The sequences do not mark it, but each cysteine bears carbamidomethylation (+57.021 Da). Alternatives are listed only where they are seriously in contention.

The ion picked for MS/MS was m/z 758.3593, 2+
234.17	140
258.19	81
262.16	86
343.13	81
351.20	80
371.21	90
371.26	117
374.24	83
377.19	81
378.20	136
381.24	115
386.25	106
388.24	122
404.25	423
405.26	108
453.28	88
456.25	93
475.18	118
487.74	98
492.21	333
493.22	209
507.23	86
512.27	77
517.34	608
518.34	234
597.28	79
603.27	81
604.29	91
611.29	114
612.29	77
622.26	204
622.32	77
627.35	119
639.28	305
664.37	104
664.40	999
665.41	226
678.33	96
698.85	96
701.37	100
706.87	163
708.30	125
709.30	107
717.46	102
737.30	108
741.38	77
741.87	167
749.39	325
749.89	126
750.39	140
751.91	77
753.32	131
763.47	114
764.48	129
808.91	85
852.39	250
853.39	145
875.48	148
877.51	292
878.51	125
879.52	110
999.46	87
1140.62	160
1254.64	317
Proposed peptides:
- NFDDFNVFLQEK 0.99
Modifications: none | Mass error: -0.1 ppm | Intensity explained: 59% | Cleavages seen: 9 of 11 | Protein: NuA3 HAT complex component PDP3 (PDP3, Q06188) | Organism: Saccharomyces cerevisiae | Measured neutral mass: 1514.704 Da | Stretches of unproven order: Q10-K12
Fragment ions: [(404.25, "y3"), (517.34, "y4"), (664.40, "y5"), (763.47, "y6"), (877.51, "y7"), (1254.64, "y10"), (701.37, "y11++"), (262.16, "b2"), (377.19, "b3"), (492.21, "b4"), (639.28, "b5"), (753.32, "b6"), (852.39, "b7"), (999.46, "b8"), (258.19, "y2-H2O"), (386.25, "y3-H2O"), (475.18, "b4-NH3"), (622.26, "b5-NH3"), (234.17, "a2"), (611.29, "a5"), (749.39, "parent-H2O++"), (405.26, "y3 isotope"), (518.34, "y4 isotope"), (665.41, "y5 isotope"), (853.39, "b7 isotope"), (878.51, "y7 isotope")]

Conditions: The sample was prepared from Saccharomyces cerevisiae. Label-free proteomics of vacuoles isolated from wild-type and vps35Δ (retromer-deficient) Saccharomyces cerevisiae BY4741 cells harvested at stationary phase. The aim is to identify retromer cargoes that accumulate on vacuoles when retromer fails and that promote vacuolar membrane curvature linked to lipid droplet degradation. Experimental condition: strain: BY4741; material: isolated vacuoles; genotype: vps35 deletion; time: stationary phase. Digestion enzyme: trypsin. Low-resolution MS/MS; allow 0.5 m/z on fragment masses.